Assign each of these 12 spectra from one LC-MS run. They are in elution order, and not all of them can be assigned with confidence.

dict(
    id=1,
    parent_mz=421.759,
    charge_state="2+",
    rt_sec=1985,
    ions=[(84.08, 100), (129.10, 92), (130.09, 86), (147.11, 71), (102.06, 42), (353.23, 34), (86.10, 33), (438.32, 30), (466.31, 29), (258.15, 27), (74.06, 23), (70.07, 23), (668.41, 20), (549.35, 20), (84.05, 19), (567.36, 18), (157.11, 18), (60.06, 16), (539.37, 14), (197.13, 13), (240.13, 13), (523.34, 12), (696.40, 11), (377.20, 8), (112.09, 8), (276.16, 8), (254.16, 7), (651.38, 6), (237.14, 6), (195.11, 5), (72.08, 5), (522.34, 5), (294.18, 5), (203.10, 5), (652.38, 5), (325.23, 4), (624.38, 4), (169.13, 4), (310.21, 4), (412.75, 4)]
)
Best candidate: RPVITEK (0.99)
Elemental formula: C37H67N11O11
Bonds covered: 5 of 6
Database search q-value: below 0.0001
Residues the ladder does not order: R1-P2
Matched peaks: imm. P = 70.07; imm. V = 72.08; imm. T = 74.06; imm. E-18 = 84.05; imm. K-17 = 84.08; imm. L/I = 86.10; imm. E = 102.06; imm. R-17 = 112.09; y1-18 = 129.10; y1-17 = 130.09; y1 = 147.11; int PV-28 = 169.13; int PV = 197.13; b2-17 = 237.14; b2 = 254.16; y2-18 = 258.15; y2 = 276.16; int PVI = 310.21; a3 = 325.23; b3 = 353.23; y3 = 377.20; precursor-18^2 = 412.75; a4 = 438.32; b4 = 466.31; a5 = 539.37; b5-18 = 549.35; b5 = 567.36; a6 = 668.41; b6 = 696.40

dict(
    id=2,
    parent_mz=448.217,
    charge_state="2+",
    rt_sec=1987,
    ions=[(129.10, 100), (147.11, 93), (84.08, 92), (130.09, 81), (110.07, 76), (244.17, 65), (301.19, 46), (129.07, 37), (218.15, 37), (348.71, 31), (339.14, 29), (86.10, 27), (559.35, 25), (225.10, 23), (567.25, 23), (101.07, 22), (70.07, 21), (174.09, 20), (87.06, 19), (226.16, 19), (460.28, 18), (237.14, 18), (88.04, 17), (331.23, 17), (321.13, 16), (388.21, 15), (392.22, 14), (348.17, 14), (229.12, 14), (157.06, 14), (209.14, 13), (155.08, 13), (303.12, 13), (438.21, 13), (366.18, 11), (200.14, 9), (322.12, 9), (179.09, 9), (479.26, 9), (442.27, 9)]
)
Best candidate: GAAEQYTR (0.60)
Matched peaks: a2 = 101.07; b2 = 129.07

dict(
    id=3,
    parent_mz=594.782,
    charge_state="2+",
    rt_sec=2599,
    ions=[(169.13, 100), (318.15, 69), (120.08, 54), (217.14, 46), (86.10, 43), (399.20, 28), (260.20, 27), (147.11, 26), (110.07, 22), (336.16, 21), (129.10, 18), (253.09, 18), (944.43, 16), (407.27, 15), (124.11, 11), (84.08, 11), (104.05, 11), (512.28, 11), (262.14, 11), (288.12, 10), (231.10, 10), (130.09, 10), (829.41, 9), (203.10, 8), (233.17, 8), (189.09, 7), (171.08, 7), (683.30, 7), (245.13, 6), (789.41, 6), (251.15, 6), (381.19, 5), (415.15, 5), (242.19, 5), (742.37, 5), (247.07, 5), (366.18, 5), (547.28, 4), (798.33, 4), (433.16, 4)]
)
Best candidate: LMDSTELHDK (0.99)
Elemental formula: C49H81N13O19S
Bonds covered: 7 of 9
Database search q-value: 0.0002
Residues the ladder does not order: L1-M2, T5-E6
Matched peaks: imm. K-17 = 84.08; imm. L/I = 86.10; imm. M = 104.05; imm. H = 110.07; y1-18 = 129.10; y1-17 = 130.09; y1 = 147.11; a2 = 217.14; b2 = 245.13; y2 = 262.14; int LHD = 366.18; y3-18 = 381.19; y3 = 399.20; int DSTE = 433.16; y4 = 512.28; y6 = 742.37; y7 = 829.41; y8 = 944.43

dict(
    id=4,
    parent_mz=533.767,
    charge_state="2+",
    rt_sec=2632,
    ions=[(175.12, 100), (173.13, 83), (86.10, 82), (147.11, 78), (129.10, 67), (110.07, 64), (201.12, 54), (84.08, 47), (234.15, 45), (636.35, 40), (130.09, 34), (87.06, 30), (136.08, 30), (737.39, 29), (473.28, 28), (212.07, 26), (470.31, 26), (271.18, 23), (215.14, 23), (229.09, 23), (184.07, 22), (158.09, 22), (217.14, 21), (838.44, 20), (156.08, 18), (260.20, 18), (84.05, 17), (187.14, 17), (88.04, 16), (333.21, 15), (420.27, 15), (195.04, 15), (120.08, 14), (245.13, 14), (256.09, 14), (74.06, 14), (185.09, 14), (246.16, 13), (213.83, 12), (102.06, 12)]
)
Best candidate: NNTTYNLAR (0.99)
Elemental formula: C44H71N15O16
Bonds covered: 6 of 8
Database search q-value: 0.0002
Residues the ladder does not order: N6-L7
Matched peaks: imm. T = 74.06; imm. L/I = 86.10; a1 = 87.06; imm. Y = 136.08; y1-17 = 158.09; y1 = 175.12; b2-17 = 212.07; b2 = 229.09; y2 = 246.16; y4 = 473.28; y5 = 636.35; y6 = 737.39; y7 = 838.44

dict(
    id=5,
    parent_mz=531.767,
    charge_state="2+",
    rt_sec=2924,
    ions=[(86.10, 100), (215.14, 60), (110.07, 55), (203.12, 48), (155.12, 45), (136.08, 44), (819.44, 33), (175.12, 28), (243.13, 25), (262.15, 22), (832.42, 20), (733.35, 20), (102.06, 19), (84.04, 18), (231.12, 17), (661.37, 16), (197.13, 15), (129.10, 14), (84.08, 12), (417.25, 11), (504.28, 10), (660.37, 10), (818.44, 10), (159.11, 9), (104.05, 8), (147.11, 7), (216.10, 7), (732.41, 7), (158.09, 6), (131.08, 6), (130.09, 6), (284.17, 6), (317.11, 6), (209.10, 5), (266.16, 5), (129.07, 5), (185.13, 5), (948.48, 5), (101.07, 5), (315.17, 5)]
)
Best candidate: VMVSNDIER (0.99)
Elemental formula: C43H75N13O16S
Bonds covered: 4 of 8
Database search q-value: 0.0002
Residues the ladder does not order: V1-M2, S4-D6, I7-E8
Matched peaks: imm. E-18 = 84.04; imm. L/I = 86.10; imm. E = 102.06; imm. M = 104.05; y1-17 = 158.09; y1 = 175.12; a2 = 203.12; b2 = 231.12; int SND = 317.11; y3 = 417.25; y6 = 733.35; y7 = 832.42

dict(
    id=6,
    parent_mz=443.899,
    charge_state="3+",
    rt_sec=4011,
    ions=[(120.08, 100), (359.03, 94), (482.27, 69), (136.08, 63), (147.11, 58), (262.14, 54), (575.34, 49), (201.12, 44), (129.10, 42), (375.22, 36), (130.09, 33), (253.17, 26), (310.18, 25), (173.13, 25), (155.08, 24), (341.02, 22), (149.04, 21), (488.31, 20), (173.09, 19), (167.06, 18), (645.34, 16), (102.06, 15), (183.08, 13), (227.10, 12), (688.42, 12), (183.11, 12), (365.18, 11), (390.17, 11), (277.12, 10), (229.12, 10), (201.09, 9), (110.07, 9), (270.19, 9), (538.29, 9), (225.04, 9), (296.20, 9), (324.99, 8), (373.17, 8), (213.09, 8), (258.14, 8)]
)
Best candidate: IRPDYFEVYK (0.99)
Elemental formula: C64H92N14O17
Bonds covered: 6 of 9
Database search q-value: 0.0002
Residues the ladder does not order: I1-R2, P3-D4, E7-V8
Matched peaks: imm. E = 102.06; imm. F = 120.08; y1-18 = 129.10; y1-17 = 130.09; imm. Y = 136.08; y1 = 147.11; b2-17 = 253.17; b2 = 270.19; y2 = 310.18; b4 = 482.27; y4 = 538.29; b5 = 645.34

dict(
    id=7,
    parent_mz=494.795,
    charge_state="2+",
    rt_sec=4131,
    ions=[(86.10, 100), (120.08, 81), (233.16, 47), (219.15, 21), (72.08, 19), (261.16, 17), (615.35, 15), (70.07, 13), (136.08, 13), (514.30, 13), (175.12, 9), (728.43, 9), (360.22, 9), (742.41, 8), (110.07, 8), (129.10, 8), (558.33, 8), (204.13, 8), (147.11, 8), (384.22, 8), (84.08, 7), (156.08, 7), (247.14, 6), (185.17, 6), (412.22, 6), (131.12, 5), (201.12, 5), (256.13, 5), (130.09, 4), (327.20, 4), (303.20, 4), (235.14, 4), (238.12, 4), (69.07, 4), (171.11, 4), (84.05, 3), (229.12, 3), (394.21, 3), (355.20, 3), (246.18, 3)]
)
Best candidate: [+42.0106]-KFPVTINK (0.85); else K[+42.0106]FPVTINK (0.10)
The site of the modification is ambiguous.
Elemental formula: C47H77N11O12
Bonds covered: 5 of 7
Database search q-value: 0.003
Residues the ladder does not order: F2-V4
Matched peaks for the first candidate: imm. P = 70.07; imm. V = 72.08; imm. K-17 = 84.08; imm. L/I = 86.10; imm. F = 120.08; y1-18 = 129.10; y1-17 = 130.09; y1 = 147.11; b1 = 171.11; int VT = 201.12; y2 = 261.16; y6-18^2 = 327.20; b4 = 514.30; b5 = 615.35; b6 = 728.43

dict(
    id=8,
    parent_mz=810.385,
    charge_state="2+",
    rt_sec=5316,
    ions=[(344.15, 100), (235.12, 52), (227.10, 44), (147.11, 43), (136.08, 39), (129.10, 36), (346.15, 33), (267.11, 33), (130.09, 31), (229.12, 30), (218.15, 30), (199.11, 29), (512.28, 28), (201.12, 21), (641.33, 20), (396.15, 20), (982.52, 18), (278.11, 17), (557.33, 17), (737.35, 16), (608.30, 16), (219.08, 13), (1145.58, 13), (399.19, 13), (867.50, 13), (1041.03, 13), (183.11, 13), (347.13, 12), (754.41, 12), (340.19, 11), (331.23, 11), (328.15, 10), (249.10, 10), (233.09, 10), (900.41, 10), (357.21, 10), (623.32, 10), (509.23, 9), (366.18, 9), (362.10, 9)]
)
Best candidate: LDDMYDLIEHEVK (0.99)
Elemental formula: C71H110N16O25S
Bonds covered: 9 of 12
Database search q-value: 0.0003
Residues the ladder does not order: L1-D2, H10-V12
Matched peaks: y1-18 = 129.10; y1-17 = 130.09; imm. Y = 136.08; y1 = 147.11; a2 = 201.12; b2 = 229.12; int EH-18 = 249.10; int EH = 267.11; b3 = 344.15; y3-18 = 357.21; int DDM = 362.10; int HEV = 366.18; int EHE = 396.15; int IEHE = 509.23; y4 = 512.28; y5-18 = 623.32; y5 = 641.33; y6 = 754.41; y7 = 867.50; y8 = 982.52; y9 = 1145.58

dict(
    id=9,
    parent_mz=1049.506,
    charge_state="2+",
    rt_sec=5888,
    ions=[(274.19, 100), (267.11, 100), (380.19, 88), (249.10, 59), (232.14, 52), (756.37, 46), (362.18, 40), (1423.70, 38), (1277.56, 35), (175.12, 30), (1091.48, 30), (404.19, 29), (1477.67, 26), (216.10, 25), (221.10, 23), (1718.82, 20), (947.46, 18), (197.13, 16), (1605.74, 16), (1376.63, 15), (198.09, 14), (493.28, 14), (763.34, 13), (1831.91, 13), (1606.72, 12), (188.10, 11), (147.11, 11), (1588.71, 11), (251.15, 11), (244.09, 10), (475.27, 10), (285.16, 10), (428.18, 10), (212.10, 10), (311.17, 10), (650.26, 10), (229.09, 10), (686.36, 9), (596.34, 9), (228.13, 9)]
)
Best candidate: EHLLQTVWGYDYFGDVR (0.99)
Elemental formula: C98H136N24O28
Bonds covered: 10 of 16
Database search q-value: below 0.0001
Residues the ladder does not order: E1-H2, G9-D11, Y12-D15
Matched peaks: y1 = 175.12; b2-18 = 249.10; int HL = 251.15; b2 = 267.11; y2 = 274.19; b3-18 = 362.18; b3 = 380.19; b4-18 = 475.27; b4 = 493.28; y6 = 756.37; y9 = 1091.48; y10 = 1277.56; y11 = 1376.63; y12 = 1477.67; y13-17 = 1588.71; y13 = 1605.74; y14 = 1718.82; y15 = 1831.91

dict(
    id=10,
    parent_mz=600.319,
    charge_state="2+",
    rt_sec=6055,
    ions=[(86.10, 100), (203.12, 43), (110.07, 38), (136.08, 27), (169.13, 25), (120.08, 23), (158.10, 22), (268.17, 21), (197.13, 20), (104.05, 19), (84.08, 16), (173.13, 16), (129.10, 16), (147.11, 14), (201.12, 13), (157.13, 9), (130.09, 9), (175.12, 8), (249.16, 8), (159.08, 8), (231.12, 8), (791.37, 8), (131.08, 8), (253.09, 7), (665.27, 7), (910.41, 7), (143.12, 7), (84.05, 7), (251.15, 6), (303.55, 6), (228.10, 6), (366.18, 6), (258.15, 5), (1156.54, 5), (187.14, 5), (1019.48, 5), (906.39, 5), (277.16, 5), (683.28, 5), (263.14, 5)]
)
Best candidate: SASIYVAFDVK (0.60)
Matched peaks: imm. K-17 = 84.08; imm. L/I = 86.10; imm. F = 120.08; y1-18 = 129.10; y1-17 = 130.09; a2 = 131.08; imm. Y = 136.08; y1 = 147.11; b2 = 159.08; b3-18 = 228.10

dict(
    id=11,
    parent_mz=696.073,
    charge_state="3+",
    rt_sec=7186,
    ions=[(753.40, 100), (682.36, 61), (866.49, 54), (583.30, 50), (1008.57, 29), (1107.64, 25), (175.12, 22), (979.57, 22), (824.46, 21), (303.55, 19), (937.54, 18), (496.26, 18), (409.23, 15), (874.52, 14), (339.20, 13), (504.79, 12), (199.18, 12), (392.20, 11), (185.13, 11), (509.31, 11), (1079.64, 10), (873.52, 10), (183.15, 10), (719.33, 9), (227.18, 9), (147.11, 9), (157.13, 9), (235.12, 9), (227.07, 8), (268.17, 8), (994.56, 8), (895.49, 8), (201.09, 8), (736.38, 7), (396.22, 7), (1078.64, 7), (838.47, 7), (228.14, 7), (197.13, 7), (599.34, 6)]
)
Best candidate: IGPLQISDIAVLIAVSSPHR (0.99)
Elemental formula: C94H160N26O27
Bonds covered: 13 of 19
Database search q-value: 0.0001
Residues the ladder does not order: I1-P3, L4-Q5, I6-D8, P18-H19
Matched peaks: int IA-28 = 157.13; y1 = 175.12; int IA = 185.13; int LI-28 = 199.18; int LI = 227.18; int PH = 235.12; b3 = 268.17; int PLQ = 339.20; y3-17 = 392.20; int GPLQ = 396.22; y3 = 409.23; y4 = 496.26; b5 = 509.31; y5 = 583.30; y6 = 682.36; y7-17 = 736.38; y7 = 753.40; b8 = 824.46; y8 = 866.49; b9 = 937.54; y9 = 979.57; b10 = 1008.57; y10 = 1078.64; b11 = 1107.64

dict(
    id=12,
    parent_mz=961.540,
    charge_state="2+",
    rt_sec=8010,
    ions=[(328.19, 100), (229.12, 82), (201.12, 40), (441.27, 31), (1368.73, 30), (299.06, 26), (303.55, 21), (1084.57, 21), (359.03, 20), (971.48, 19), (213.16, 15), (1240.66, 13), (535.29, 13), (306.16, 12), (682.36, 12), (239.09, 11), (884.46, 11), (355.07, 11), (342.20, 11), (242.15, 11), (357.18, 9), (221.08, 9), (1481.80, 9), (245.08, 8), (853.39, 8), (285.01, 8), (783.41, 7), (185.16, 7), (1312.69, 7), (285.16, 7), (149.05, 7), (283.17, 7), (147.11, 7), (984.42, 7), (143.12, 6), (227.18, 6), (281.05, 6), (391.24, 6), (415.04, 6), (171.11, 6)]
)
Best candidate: DIVLIGAGVLSTTFGSMLK (0.99)
Elemental formula: C87H148N20O26S
Bonds covered: 13 of 18
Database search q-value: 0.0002
Residues the ladder does not order: D1-I2, G6-A7, G8-V9, G15-S16, M17-L18
Matched peaks: int IG-28 = 143.12; y1 = 147.11; int IG = 171.11; int IV-28 = 185.16; a2 = 201.12; int IV = 213.16; int LI = 227.18; b2 = 229.12; int IGA = 242.15; int GAGV = 285.16; b3 = 328.19; y3 = 391.24; b4 = 441.27; y5 = 535.29; y6 = 682.36; y7 = 783.41; y8 = 884.46; y9 = 971.48; y10 = 1084.57; y12 = 1240.66; y14 = 1368.73; y15 = 1481.80

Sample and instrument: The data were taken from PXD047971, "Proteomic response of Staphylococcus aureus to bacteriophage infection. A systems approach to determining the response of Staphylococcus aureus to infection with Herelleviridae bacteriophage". This sample is of Staphylococcus aureus origin. The study asks how a phage-resistant clinical Staphylococcus aureus strain of sequence type 239 responds to infection with a Herelleviridae phage. Exponential cultures were either infected with phage vB_SauM-515A1 at MOI 10 or left uninfected for 30 min, in three biological replicates, and analysed by proteomics alongside transcriptomics. The sample: strain: SA191REV (sequence type 239); material: cells; medium: LB. The digestion used trypsin. Spectra were acquired on Q Exactive HF.